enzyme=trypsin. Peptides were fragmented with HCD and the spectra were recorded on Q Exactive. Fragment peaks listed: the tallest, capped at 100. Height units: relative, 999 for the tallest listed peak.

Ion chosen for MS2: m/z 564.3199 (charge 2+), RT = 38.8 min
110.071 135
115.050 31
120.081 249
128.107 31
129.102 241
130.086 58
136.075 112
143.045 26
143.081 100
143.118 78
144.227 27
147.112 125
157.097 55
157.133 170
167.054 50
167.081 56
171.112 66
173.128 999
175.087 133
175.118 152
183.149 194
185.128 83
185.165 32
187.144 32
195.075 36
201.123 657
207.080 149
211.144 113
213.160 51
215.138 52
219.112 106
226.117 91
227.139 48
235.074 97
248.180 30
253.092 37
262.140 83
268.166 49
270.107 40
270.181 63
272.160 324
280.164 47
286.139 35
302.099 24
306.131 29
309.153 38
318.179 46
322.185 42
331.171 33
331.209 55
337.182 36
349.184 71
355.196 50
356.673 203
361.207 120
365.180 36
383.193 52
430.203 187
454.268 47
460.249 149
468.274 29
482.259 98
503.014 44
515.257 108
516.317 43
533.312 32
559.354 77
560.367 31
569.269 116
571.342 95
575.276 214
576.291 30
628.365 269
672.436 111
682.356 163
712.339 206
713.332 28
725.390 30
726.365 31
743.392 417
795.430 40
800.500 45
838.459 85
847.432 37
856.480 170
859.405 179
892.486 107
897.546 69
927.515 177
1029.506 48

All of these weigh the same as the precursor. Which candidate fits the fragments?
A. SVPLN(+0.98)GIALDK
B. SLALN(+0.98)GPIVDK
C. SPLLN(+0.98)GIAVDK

Which one? B, SLALN(+0.98)GPIVDK. Ion types: b and y; matched: 3 for A, 10 for B and 3 for C.

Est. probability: 0.99
Peak annotations: 129.102: y_1-H2O, 130.086: y_1-NH3, 147.112: y_1, 173.128: a_2, 201.123: b_2, 262.140: y_2, 268.166: GPI internal, 270.107: N(+0.98)GP internal, 272.160: b_3, 286.139: LN(+0.98)G internal, 361.207: y_3, 383.193: LN(+0.98)GP internal, 482.259: b_5-H2O, 571.342: y_5, 628.365: y_6, 726.365: y_7-NH3, 743.392: y_7, 838.459: y_8-H2O, 856.480: y_8, 927.515: y_9